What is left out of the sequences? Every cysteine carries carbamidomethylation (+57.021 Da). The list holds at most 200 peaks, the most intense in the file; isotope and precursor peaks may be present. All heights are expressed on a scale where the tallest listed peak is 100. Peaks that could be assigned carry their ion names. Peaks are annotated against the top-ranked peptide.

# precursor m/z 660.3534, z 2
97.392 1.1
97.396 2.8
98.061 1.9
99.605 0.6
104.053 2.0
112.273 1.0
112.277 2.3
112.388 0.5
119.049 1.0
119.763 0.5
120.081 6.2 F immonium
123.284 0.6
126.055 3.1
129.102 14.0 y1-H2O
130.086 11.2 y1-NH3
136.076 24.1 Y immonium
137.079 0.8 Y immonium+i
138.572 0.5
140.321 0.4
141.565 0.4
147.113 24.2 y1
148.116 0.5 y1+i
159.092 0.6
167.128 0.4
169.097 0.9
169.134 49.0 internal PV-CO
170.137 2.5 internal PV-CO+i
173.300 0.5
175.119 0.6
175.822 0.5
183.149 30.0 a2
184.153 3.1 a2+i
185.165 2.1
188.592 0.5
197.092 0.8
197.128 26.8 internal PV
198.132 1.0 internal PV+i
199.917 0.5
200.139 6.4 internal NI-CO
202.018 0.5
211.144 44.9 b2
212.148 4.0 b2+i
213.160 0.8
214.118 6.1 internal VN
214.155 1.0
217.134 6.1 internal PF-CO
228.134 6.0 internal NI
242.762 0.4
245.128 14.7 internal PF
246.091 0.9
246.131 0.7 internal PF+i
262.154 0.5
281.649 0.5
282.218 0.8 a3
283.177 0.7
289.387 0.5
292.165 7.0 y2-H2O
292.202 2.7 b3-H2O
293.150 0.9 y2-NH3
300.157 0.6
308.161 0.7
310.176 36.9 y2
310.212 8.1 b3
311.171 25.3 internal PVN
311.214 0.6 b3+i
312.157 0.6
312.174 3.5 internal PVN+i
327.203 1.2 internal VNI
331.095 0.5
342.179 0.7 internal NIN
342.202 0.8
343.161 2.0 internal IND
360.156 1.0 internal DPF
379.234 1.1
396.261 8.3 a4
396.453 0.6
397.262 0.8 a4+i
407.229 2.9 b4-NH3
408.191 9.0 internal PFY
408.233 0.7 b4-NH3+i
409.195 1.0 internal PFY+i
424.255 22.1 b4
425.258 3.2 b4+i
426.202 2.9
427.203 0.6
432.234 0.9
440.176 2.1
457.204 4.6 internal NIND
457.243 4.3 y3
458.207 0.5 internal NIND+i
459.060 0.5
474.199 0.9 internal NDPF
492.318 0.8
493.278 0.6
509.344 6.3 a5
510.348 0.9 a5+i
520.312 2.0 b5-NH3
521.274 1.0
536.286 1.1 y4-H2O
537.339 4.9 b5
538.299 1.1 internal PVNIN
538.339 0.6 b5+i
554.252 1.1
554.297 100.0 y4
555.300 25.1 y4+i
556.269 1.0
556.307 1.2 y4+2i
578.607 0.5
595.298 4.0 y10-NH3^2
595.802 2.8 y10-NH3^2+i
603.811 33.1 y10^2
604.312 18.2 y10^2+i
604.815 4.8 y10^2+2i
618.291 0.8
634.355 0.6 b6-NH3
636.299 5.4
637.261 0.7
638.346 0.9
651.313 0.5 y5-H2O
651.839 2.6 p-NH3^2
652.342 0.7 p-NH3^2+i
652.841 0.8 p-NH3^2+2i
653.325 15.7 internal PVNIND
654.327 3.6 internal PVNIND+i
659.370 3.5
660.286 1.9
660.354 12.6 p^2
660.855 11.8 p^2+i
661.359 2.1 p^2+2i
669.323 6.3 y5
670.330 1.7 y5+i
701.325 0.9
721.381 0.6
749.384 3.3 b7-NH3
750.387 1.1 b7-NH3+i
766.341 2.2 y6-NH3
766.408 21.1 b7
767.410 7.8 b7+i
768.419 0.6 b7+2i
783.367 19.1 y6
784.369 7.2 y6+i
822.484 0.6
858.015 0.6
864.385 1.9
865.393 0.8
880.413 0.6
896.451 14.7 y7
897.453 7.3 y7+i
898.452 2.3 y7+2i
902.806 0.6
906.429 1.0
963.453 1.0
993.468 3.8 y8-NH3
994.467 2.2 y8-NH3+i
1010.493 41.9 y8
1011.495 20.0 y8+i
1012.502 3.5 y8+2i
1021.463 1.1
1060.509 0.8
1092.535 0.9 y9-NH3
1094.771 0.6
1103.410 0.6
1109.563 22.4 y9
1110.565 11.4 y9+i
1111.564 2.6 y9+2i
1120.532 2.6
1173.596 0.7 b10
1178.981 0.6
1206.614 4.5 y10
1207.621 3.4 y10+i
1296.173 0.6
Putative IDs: {"LPVNINDPFYK": 0.99}
Elemental formula: C63H94N14O17
Calculated mass: 1318.6921 Da
Precursor error: +0.1 ppm
Share of listed intensity explained: 92%
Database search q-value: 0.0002

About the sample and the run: Sampled organism(s): Porites lobata. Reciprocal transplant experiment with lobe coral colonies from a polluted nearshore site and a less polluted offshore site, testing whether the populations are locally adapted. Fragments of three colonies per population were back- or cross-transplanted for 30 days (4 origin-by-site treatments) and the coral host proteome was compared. Sample details: material: coral fragment; extract: host S9 post-mitochondrial protein fraction, tryptic digest. Enzyme used for proteolysis: trypsin. Mass spectrometer: Q Exactive. Fragmentation method: HCD.